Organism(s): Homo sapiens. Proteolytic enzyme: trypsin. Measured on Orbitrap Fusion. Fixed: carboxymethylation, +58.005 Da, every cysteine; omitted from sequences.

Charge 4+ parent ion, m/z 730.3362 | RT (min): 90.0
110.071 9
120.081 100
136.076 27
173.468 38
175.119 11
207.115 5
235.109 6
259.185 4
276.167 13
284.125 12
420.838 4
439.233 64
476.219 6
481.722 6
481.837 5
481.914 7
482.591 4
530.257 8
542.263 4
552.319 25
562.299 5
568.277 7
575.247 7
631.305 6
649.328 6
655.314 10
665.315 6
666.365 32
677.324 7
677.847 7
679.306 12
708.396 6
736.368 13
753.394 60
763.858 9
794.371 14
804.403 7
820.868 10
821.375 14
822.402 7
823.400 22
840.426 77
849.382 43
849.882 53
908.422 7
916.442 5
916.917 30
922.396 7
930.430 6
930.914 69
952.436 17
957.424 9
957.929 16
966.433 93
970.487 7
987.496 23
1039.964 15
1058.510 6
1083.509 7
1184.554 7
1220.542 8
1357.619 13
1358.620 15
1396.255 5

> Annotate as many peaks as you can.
[(175.119, "y1 +R"), (276.167, "y2 +T"), (439.233, "y3 +Y"), (552.319, "y4 +I"), (666.365, "y5 +N"), (753.394, "y6 +S"), (840.426, "y7 +S"), (987.496, "y8 +F"), (568.277, "b5"), (655.314, "b6 +S"), (1220.542, "b11"), (1357.619, "b12 +H"), (679.306, "b12++"), (820.868, "b15++ +PAD"), (849.382, "b16++ +G"), (930.914, "b17++ +Y"), (966.433, "b18++ +A"), (1039.964, "b19++ +F"), (649.328, "y5-NH3"), (736.368, "y6-NH3"), (822.402, "y7-H2O"), (970.487, "y8-NH3"), (631.305, "y11-NH3++"), (823.400, "b8-H2O"), (957.424, "b18-H2O++"), (207.115, "internal YA-CO"), (235.109, "internal YA"), (284.125, "internal PAD"), (575.247, "internal PADGYA"), (110.071, "immonium H"), (120.081, "immonium F"), (136.076, "immonium Y"), (821.375, "b15++ 13C"), (849.882, "b16++ 13C"), (957.929, "b18-H2O++ 13C"), (1358.620, "b12 13C")]

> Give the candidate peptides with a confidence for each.
1. LSTEHSSVSEYHPADGYAFSSNIYTR (very high, 99%)

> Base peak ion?
mz=120.081; ion=immonium F; description=the immonium ion of phenylalanine

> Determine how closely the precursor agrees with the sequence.
Calculation gives m/z 730.3361, hence an error of +0.1 ppm.

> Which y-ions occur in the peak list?
y1, y2, y3, y4, y5, y6, y7 and y8.

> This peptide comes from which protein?
Epidermal growth factor receptor kinase substrate 8 (EPS8, Q12929), residues 475 to 500.